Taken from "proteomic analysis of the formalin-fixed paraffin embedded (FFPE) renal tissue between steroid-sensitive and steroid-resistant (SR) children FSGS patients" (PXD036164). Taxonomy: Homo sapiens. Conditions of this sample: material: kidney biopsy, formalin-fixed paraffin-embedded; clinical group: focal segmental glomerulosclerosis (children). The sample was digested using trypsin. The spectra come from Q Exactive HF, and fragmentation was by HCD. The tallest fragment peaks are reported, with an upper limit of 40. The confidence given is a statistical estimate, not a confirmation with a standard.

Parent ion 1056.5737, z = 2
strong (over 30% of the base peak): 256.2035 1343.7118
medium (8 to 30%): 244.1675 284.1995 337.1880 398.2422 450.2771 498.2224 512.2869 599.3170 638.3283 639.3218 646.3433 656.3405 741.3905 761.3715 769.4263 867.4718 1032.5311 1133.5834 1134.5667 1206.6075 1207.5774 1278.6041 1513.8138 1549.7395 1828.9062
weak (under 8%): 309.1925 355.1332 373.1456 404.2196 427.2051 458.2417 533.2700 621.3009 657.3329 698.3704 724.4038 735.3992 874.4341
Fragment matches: 404.22 = y4, 646.34 = y6, 761.37 = y7, 1032.53 = y10, 1133.58 = y11, 1343.71 = y13, 1513.81 = y15, 284.20 = b2, 398.24 = b3, 512.29 = b4, 599.32 = b5, 656.34 = b6, 769.43 = b7, 638.33 = b6-H2O, 639.32 = b6-NH3, 256.20 = a2
Proposed sequence: [Carbamidomethyl]-ILNNSGLPITSAIDLEDAAK, more likely than not, 75%; alternatively something unlisted, less likely, 25%